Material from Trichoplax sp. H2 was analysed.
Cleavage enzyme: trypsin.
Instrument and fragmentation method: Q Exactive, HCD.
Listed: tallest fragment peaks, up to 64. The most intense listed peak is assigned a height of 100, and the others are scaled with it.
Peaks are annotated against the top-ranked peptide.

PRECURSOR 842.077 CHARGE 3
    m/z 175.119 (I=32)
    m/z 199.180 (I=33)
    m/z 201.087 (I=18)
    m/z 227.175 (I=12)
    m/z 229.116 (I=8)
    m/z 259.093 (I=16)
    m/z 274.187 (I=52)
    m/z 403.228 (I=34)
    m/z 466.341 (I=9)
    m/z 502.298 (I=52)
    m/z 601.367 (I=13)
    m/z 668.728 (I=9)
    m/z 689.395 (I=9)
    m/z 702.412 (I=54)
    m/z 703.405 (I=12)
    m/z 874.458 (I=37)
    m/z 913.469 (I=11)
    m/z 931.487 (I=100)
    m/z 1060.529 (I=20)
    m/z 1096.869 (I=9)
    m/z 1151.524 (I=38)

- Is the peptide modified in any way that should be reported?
  No modifications to list.

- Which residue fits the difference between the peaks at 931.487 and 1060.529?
  The peaks are 129.042 apart, matching glutamate (E) with residue mass 129.043.

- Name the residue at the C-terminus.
  Arginine, i.e. R.

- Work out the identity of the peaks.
  y1 = 175.12; a2 = 199.18; internal AE = 201.09; b2 = 227.18; internal LD = 229.12; internal EE = 259.09; y2 = 274.19; y3 = 403.23; y4 = 502.30; y5 = 601.37; b6 = 689.40; y6 = 702.41; y8 = 874.46; y9-H2O = 913.47; y9 = 931.49; y10 = 1060.53; b10 = 1151.52

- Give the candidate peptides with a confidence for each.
  LLSFLDESMDIAEEGGDTVVEVR
Estimated confidence: high, 99%

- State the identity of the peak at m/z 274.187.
  The peak at m/z 274.187 belongs to y2, i.e. the last 2 residues (VR), charge 1+.

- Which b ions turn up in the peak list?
  b2, b6 and b10.